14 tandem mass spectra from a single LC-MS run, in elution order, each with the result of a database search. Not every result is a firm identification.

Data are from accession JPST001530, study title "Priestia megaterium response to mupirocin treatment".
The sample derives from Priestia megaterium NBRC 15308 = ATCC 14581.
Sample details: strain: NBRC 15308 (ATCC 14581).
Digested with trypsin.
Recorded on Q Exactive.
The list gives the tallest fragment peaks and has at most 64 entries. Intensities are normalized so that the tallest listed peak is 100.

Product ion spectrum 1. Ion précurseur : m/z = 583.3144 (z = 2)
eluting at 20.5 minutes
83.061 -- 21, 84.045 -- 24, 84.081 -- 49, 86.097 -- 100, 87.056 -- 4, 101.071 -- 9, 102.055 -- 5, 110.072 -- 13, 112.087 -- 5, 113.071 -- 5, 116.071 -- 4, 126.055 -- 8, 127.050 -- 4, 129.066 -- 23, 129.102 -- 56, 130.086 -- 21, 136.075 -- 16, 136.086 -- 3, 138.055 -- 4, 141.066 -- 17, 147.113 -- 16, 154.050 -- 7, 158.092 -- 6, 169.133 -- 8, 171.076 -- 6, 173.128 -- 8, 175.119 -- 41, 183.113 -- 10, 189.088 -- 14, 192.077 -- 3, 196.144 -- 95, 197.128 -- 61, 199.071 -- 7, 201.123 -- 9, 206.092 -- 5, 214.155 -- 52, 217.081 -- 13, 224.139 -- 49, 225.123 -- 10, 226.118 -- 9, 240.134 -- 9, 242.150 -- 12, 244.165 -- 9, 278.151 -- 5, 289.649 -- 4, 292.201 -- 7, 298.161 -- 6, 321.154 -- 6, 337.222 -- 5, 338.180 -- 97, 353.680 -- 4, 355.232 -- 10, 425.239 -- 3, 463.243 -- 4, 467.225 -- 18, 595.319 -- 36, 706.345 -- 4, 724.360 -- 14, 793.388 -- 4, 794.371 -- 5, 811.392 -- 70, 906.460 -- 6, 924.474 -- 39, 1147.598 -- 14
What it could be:
1. QLLSEKEYR (prob. 99%)
Elemental formula: C51H84N14O17
Precursor error: +0.3 ppm
Bond coverage: 7 of 8
Observed mass: 1164.614 Da
What each peak is:
84.045	E-H2O immonium
84.081	K-NH3 immonium
86.097	L/I immonium
101.071	a1+
102.055	E immonium
112.087	R-NH3 immonium
136.075	Y immonium
158.092	y1-NH3+
173.128	int LS-CO
175.119	y1+
183.113	int LS-H2O
189.088	int SE-CO
199.071	int SE-H2O
201.123	int LS
214.155	a2+
217.081	int SE
224.139	b2-H2O+
225.123	b2-NH3+
242.150	b2+
289.649	y4-NH3++
298.161	y4++
321.154	y2-NH3+
337.222	b3-H2O+
338.180	y2+
353.680	y5-H2O++
355.232	b3+
425.239	b4-NH3+
467.225	y3+
595.319	y4+
706.345	y5-H2O+
724.360	y5+
793.388	y6-H2O+
794.371	y6-NH3+
811.392	y6+
906.460	y7-H2O+
924.474	y7+

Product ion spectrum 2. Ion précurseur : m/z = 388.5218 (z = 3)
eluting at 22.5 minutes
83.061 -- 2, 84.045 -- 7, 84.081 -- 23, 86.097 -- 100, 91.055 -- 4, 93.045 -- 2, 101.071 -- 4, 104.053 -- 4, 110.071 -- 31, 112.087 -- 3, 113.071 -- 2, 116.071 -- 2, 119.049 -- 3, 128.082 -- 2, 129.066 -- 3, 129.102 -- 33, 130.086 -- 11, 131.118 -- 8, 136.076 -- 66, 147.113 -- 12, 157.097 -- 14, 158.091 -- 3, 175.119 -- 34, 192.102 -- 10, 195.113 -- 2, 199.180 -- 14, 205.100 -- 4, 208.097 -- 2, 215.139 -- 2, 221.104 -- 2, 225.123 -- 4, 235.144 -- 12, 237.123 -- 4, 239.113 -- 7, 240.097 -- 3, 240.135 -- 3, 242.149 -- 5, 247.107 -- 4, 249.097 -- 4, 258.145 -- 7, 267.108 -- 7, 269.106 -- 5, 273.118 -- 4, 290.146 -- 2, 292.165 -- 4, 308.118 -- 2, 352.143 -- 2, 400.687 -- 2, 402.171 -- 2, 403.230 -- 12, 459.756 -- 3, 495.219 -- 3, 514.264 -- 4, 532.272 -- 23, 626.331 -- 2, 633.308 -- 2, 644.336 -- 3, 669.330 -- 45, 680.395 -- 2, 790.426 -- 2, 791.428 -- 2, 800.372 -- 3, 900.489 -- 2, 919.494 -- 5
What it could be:
1. VYTMHEIDR (prob. 99%)
Elemental formula: C50H78N14O16S
Precursor error: -0.4 ppm
Bond coverage: 6 of 8
Observed mass: 1162.544 Da
What each peak is:
84.045	E-H2O immonium
86.097	L/I immonium
104.053	M immonium
110.071	H immonium
112.087	R-NH3 immonium
136.076	Y immonium
158.091	y1-NH3+
175.119	y1+
235.144	a2+
239.113	int HE-CO
249.097	int HE-H2O
267.108	int HE
269.106	int MH
273.118	y2-NH3+
290.146	y2+
400.687	y6++
403.230	y3+
495.219	int HEID
514.264	y4-H2O+
532.272	y4+
669.330	y5+
800.372	y6+

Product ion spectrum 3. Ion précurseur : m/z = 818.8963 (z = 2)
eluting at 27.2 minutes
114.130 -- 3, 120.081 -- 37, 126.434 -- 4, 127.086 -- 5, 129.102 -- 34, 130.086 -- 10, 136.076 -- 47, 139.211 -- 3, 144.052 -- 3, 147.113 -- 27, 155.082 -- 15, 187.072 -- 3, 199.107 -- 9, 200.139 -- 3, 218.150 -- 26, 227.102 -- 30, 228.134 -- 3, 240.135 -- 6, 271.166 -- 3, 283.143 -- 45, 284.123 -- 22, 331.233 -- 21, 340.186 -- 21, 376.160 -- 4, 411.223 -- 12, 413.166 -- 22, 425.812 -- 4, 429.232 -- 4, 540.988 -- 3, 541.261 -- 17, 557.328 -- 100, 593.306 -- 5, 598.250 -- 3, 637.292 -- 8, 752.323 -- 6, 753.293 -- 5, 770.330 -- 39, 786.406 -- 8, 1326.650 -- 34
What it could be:
1. FYPGEEKNDPELAK (prob. 90%)
Elemental formula: C74H109N17O25
Precursor error: -0.0 ppm
Bond coverage: 6 of 13
Observed mass: 1635.778 Da
What each peak is:
120.081	F immonium
127.086	int PG-CO
129.102	y1-H2O+
130.086	y1-NH3+
136.076	Y immonium
147.113	y1+
155.082	int PG
187.072	int GE
199.107	int PE-CO
200.139	y2-H2O+
218.150	y2+
227.102	int PE
283.143	a2+
284.123	int PGE
331.233	y3+
340.186	int PEL
411.223	int PELA
413.166	int PGEE
541.261	int PGEEK
557.328	y5+
786.406	y7+
1326.650	y12+

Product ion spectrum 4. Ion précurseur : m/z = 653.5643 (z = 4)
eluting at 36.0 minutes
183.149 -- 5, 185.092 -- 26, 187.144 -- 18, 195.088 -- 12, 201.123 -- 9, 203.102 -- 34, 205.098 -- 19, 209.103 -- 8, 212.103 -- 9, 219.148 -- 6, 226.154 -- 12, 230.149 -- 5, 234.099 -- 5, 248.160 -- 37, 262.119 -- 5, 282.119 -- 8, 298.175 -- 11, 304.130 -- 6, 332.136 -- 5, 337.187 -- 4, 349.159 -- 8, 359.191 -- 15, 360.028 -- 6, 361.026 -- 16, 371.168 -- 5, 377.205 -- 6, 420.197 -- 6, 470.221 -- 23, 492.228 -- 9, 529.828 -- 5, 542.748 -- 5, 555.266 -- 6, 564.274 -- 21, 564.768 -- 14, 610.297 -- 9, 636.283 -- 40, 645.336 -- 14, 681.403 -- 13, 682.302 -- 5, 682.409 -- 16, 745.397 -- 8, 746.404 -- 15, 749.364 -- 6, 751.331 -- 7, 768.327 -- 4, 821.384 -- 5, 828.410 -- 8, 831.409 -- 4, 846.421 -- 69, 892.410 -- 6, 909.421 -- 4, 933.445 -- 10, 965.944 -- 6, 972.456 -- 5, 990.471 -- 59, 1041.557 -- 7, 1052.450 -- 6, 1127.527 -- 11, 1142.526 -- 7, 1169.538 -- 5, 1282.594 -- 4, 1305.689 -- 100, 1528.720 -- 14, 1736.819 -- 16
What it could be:
1. TTIGFGSPNHAGTSGVHGSPLGSDETK (prob. 90%)
Elemental formula: C110H171N33O41
Precursor error: -1.1 ppm
Bond coverage: 12 of 26
Observed mass: 2610.228 Da
What each peak is:
185.092	b2-H2O+
195.088	int HG
203.102	b2+
205.098	int GF
209.103	int HA
212.103	int PN
230.149	y2-H2O+
248.160	y2+
262.119	int GFG
282.119	int HGS
298.175	b3-H2O+
349.159	int PNH
359.191	y3-H2O+
377.205	y3+
420.197	int PNHA
470.221	int PLGSD
492.228	y4+
555.266	y11-H2O++
564.274	y11++
636.283	y6+
749.364	y7+
828.410	y8-H2O+
846.421	y8+
933.445	y9+
965.944	y20-NH3++
972.456	y10-H2O+
990.471	y10+
1127.527	y11+
1528.720	y16+
1736.819	y18+

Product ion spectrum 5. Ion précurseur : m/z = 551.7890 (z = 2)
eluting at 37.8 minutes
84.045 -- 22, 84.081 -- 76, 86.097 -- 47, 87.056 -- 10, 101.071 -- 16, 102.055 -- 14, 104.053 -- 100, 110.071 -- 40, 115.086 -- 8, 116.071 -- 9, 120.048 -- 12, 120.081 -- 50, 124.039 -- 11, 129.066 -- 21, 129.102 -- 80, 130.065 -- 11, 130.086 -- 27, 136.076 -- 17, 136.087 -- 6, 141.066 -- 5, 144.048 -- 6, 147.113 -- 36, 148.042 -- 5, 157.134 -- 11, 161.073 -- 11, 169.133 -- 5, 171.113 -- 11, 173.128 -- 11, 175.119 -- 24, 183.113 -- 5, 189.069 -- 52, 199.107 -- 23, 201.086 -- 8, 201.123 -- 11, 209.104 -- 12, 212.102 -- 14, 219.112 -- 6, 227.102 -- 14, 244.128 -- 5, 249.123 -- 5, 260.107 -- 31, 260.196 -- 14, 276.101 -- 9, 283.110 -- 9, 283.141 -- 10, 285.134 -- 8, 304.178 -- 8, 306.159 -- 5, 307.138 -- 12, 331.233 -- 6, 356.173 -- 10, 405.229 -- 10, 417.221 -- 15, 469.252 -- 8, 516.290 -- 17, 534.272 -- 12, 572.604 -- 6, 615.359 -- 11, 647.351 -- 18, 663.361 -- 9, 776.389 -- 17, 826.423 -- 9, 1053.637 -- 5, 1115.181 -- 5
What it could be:
1. MGAEVFHALK (prob. 99%)
Elemental formula: C50H79N13O13S
Precursor error: -0.6 ppm
Bond coverage: 6 of 9
Observed mass: 1101.563 Da
What each peak is:
84.045	E-H2O immonium
84.081	K-NH3 immonium
86.097	L/I immonium
102.055	E immonium
104.053	M immonium
110.071	H immonium
120.081	F immonium
129.102	y1-H2O+
130.086	y1-NH3+
147.113	y1+
161.073	a2+
189.069	b2+
260.107	b3+
260.196	y2+
331.233	y3+
356.173	int FHA
469.252	int FHAL
615.359	y5+

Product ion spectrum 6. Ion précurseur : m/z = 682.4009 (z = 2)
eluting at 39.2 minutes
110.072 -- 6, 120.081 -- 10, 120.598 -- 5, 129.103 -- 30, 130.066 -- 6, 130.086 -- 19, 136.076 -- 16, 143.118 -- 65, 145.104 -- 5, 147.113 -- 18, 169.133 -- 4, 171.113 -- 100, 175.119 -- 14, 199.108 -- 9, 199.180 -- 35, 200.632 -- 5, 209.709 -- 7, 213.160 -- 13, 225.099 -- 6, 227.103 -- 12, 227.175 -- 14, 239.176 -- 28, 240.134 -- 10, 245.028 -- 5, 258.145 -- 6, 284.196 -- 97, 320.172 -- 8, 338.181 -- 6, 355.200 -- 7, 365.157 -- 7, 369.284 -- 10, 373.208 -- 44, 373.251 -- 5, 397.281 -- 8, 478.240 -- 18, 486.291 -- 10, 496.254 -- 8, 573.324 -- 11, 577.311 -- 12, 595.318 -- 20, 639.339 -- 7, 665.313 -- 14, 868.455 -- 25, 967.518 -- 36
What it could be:
1. AVLIVSAHSLPEK (prob. 99%)
Elemental formula: C62H106N16O18
Precursor error: +0.1 ppm
Bond coverage: 8 of 12
Observed mass: 1362.787 Da
What each peak is:
110.072	H immonium
129.103	y1-H2O+
130.086	y1-NH3+
143.118	a2+
147.113	y1+
171.113	b2+
199.108	int PE-CO
199.180	int LI-CO
213.160	int VL
225.099	int HS
227.103	int PE
227.175	int LI
258.145	y2-H2O+
284.196	b3+
320.172	int HSL-H2O
338.181	int HSL
355.200	y3-H2O+
369.284	a4+
373.208	y3+
397.281	b4+
486.291	y4+
573.324	y5+
868.455	y8+
967.518	y9+

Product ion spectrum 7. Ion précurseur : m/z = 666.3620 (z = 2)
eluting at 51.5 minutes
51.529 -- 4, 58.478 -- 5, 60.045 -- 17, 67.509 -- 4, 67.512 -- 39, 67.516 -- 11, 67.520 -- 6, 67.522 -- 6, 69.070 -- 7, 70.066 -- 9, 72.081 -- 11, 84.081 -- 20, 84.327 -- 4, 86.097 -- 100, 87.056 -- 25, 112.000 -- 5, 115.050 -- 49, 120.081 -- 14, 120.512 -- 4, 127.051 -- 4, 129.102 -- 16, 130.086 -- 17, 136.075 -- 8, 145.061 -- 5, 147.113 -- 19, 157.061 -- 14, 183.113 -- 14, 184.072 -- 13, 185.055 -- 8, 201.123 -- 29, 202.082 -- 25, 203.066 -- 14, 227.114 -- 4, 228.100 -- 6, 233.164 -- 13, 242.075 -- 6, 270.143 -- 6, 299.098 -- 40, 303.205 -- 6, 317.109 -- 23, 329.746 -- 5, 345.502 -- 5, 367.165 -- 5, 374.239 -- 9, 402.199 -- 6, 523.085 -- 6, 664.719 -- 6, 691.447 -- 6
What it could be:
1. GGSDITGSIVAAGVK (prob. 90%)
Elemental formula: C56H98N16O21
Precursor error: +0.2 ppm
Bond coverage: 6 of 14
Observed mass: 1330.709 Da
What each peak is:
60.045	S immonium
72.081	V immonium
84.081	K-NH3 immonium
86.097	L/I immonium
87.056	a2+
115.050	b2+
127.051	int GS-H2O
129.102	y1-H2O+
130.086	y1-NH3+
145.061	int GS
147.113	y1+
183.113	int SI-H2O
184.072	b3-H2O+
185.055	int SD-H2O
201.123	int SI
202.082	b3+
203.066	int SD
299.098	b4-H2O+
303.205	y3+
317.109	b4+
374.239	y4+

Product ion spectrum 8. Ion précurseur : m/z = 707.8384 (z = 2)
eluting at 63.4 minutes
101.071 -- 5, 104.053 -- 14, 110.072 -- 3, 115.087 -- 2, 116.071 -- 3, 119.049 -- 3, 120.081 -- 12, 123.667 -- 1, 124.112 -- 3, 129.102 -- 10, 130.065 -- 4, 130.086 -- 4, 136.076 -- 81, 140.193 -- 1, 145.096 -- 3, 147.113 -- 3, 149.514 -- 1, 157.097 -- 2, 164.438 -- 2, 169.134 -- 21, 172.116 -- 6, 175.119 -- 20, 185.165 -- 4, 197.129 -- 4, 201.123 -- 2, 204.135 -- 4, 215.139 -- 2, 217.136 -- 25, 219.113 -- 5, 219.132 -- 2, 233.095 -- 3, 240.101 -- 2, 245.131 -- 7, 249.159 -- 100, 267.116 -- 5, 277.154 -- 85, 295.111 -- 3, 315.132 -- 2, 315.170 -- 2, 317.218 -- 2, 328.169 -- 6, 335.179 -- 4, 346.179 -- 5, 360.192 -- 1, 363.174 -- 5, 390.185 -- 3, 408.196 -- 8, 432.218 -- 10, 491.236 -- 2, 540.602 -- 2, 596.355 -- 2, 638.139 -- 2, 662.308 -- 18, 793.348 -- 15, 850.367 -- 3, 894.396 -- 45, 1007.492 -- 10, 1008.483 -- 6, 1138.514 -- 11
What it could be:
1. LYMITMTEQER (prob. 99%)
Elemental formula: C60H99N15O20S2
Precursor error: -0.7 ppm
Bond coverage: 7 of 10
Observed mass: 1413.662 Da
What each peak is:
101.071	Q immonium
104.053	M immonium
136.076	Y immonium
175.119	y1+
197.129	int IT-H2O
215.139	int IT
217.136	int MI-CO
233.095	int TM
245.131	int MI
249.159	a2+
267.116	int YM-CO
277.154	b2+
295.111	int YM
328.169	int MIT-H2O
346.179	int MIT
390.185	b3-H2O+
408.196	b3+
432.218	y3+
662.308	y5+
793.348	y6+
894.396	y7+
1138.514	y9+

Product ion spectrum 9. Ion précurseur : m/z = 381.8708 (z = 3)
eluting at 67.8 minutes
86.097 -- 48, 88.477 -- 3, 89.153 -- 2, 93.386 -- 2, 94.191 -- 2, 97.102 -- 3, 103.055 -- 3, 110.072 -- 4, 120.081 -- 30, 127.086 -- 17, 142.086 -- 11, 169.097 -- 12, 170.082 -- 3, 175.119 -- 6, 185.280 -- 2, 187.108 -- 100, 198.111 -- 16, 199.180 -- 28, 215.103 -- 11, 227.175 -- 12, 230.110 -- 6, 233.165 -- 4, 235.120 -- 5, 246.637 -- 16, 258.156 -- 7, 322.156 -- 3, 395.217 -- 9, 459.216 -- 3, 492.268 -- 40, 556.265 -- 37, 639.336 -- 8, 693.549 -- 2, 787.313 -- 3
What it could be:
1. DVLLFPHM(ox)R (prob. 99%)
Elemental formula: C52H82N14O13S
Precursor error: -0.1 ppm
Bond coverage: 5 of 8
Observed mass: 1142.591 Da
What each peak is:
86.097	L/I immonium
110.072	H immonium
120.081	F immonium
175.119	y1+
187.108	a2+
198.111	y3-CH4SO++
199.180	int LL-CO
215.103	b2+
227.175	int LL
230.110	y3++
235.120	int PH
258.156	y2-CH4SO+
322.156	y2+
395.217	y3-CH4SO+
459.216	y3+
492.268	y4-CH4SO+
556.265	y4+
639.336	y5-CH4SO+

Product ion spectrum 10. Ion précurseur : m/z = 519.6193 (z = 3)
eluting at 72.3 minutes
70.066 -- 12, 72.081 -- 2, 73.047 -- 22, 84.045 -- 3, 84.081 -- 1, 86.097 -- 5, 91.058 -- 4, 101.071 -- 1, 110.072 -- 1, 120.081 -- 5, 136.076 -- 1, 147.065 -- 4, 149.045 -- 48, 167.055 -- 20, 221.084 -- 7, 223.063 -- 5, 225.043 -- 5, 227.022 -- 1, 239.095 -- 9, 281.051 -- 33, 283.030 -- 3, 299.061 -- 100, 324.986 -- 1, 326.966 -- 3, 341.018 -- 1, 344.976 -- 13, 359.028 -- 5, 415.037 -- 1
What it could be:
1. QQFEVPIQAAIGQK (prob. 60%)
Observed mass: 1555.836 Da
What each peak is:
70.066	P immonium
72.081	V immonium
84.045	E-H2O immonium
84.081	K-NH3 immonium
86.097	L/I immonium
101.071	a1+
120.081	F immonium

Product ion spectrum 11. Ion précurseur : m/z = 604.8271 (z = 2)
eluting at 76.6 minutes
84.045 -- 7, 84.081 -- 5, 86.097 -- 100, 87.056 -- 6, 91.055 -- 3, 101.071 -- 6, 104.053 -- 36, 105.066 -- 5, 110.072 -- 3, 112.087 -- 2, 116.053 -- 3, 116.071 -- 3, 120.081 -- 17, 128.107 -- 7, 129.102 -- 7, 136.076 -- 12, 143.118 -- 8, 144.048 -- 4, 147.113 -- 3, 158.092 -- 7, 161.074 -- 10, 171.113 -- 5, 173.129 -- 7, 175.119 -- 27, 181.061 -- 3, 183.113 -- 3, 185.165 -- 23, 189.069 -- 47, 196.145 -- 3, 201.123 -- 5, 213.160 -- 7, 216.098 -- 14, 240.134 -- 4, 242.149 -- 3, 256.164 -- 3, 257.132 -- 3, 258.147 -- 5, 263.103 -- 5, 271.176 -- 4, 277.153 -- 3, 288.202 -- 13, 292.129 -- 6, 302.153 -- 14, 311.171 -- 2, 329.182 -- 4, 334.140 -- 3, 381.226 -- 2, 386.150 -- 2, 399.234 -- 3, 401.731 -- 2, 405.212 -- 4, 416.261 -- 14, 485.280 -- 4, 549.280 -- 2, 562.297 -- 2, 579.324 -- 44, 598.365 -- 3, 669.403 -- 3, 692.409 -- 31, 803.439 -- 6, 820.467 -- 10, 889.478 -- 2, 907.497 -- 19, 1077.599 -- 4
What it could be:
1. MGLSQLYQLR (prob. 99%)
Elemental formula: C53H89N15O15S
Precursor error: +1.1 ppm
Bond coverage: 9 of 9
Observed mass: 1207.640 Da
What each peak is:
84.045	Q-NH3 immonium
86.097	L/I immonium
101.071	Q immonium
104.053	M immonium
112.087	R-NH3 immonium
136.076	Y immonium
143.118	int GL-CO
158.092	y1-NH3+
161.074	a2+
171.113	int GL
173.129	int LS-CO
175.119	y1+
183.113	int LS-H2O
189.069	b2+
201.123	int LS
216.098	int SQ
240.134	int GLS-H2O
242.149	int QL
258.147	int GLS
271.176	y2-NH3+
277.153	int LY
288.202	y2+
292.129	int YQ
302.153	b3+
311.171	int LSQ-H2O
329.182	int LSQ
399.234	y3-NH3+
405.212	int QLY
416.261	y3+
562.297	y4-NH3+
579.324	y4+
692.409	y5+
803.439	y6-NH3+
820.467	y6+
907.497	y7+
1077.599	y9+

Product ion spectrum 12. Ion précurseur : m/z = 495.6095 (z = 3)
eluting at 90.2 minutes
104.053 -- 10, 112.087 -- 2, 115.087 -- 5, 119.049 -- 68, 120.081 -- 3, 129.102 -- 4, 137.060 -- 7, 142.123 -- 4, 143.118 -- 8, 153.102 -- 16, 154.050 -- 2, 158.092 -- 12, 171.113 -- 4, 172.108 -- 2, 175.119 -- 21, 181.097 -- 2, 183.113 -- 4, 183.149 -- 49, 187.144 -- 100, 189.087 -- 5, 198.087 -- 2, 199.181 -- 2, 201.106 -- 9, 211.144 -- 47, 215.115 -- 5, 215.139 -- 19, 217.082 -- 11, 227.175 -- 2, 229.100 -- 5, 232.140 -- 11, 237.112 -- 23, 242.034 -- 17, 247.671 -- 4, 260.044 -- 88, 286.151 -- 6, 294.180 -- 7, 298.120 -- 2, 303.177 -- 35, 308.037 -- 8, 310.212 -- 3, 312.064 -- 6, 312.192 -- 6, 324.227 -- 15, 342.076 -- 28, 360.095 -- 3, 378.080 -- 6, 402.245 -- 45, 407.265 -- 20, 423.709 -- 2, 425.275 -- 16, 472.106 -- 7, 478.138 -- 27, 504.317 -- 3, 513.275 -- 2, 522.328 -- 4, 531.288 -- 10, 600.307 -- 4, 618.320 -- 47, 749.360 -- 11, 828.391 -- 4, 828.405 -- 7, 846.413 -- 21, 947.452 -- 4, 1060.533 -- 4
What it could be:
1. TLPLLTPMSEVAGR (prob. 99%)
Elemental formula: C65H113N17O20S
Precursor error: -0.1 ppm
Bond coverage: 12 of 13
Observed mass: 1483.807 Da
What each peak is:
104.053	M immonium
112.087	R-NH3 immonium
143.118	int VA-CO
158.092	y1-NH3+
171.113	int VA
175.119	y1+
183.149	int LP-CO
187.144	a2+
189.087	int SE-CO
199.181	int LL-CO
201.106	int PM-CO
211.144	int LP
215.115	y2-NH3+
215.139	b2+
217.082	int SE
227.175	int LL
229.100	int PM
232.140	y2+
286.151	y3-NH3+
294.180	b3-H2O+
303.177	y3+
312.192	b3+
324.227	int LPL
402.245	y4+
407.265	b4-H2O+
423.709	y8++
425.275	b4+
513.275	y5-H2O+
522.328	int PLLTP
531.288	y5+
600.307	y6-H2O+
618.320	y6+
749.360	y7+
828.405	y8-H2O+
846.413	y8+
947.452	y9+

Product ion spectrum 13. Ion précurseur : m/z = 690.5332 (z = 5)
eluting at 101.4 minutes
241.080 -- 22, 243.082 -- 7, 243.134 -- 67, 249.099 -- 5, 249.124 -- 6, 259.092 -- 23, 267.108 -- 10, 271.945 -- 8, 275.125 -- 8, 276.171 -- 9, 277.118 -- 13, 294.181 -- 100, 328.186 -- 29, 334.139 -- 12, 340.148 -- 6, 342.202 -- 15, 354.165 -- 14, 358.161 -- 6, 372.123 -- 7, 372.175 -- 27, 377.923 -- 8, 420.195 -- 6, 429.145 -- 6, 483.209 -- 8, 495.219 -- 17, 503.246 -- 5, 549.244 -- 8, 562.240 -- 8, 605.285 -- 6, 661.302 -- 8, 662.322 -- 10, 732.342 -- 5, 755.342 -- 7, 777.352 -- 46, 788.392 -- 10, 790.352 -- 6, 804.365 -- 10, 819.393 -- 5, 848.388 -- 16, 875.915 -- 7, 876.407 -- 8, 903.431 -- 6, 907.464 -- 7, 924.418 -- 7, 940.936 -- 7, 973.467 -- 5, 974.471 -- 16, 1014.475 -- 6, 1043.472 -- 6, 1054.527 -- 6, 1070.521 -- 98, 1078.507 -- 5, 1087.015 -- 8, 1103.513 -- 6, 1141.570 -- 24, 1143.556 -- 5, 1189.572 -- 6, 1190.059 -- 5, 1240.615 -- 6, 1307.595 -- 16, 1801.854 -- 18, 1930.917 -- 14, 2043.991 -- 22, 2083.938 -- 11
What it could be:
1. DIVLELEEMGFEIEASHHEVAPGQHEIDFK (prob. 90%)
Elemental formula: C153H230N38O51S
Precursor error: +0.1 ppm
Bond coverage: 11 of 29
Observed mass: 3447.630 Da
What each peak is:
276.171	y2-H2O+
294.181	y2+
328.186	b3+
334.139	int GFE
340.148	int EID-H2O
342.202	int VLE
354.165	int ELE-H2O
358.161	int EID
372.175	int ELE
420.195	int PGQH
495.219	int HEID
549.244	int PGQHE
662.322	int PGQHEI
788.392	y6+
973.467	y8+
1070.521	y9+
1078.507	y19-NH3++
1087.015	y19++
1141.570	y10+
1190.059	b21++
1240.615	y11+
1801.854	y16+
1930.917	y17+
2043.991	y18+

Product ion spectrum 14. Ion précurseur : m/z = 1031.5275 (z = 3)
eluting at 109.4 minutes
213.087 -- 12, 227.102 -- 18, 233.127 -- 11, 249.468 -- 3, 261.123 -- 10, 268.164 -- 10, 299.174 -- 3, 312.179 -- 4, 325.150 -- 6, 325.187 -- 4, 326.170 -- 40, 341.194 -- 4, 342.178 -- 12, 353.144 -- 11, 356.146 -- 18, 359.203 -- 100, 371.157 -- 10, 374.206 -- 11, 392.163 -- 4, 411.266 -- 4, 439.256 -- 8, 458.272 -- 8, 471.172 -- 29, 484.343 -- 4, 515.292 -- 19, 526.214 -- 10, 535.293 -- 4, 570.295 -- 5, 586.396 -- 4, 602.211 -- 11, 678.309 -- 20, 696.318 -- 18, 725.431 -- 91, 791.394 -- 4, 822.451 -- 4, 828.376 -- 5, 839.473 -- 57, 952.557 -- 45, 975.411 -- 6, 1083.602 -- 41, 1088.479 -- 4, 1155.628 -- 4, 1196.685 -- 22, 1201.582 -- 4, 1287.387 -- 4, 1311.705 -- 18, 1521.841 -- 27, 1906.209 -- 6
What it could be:
1. ILPEEDMPYLPDGTPIDIMLNPLGVPSR (prob. 90%)
Elemental formula: C139H222N32O43S2
Precursor error: -0.1 ppm
Bond coverage: 12 of 27
Observed mass: 3091.561 Da
What each peak is:
213.087	int PD
227.102	int PE
233.127	int PY-CO
261.123	int PY
268.164	int PLG
325.187	int LNP
326.170	int LPD
341.194	y3-H2O+
342.178	y3-NH3+
356.146	int PEE
359.203	y3+
371.157	int PDGT
374.206	int PYL
392.163	int MPY
439.256	int PIDI
458.272	y4+
471.172	int PEED
515.292	y5+
570.295	int PIDIM
602.211	int PEEDM
725.431	y7+
822.451	y8-NH3+
828.376	b7+
839.473	y8+
952.557	y9+
1083.602	y10+
1196.685	y11+
1201.582	b10+
1311.705	y12+
1521.841	y14+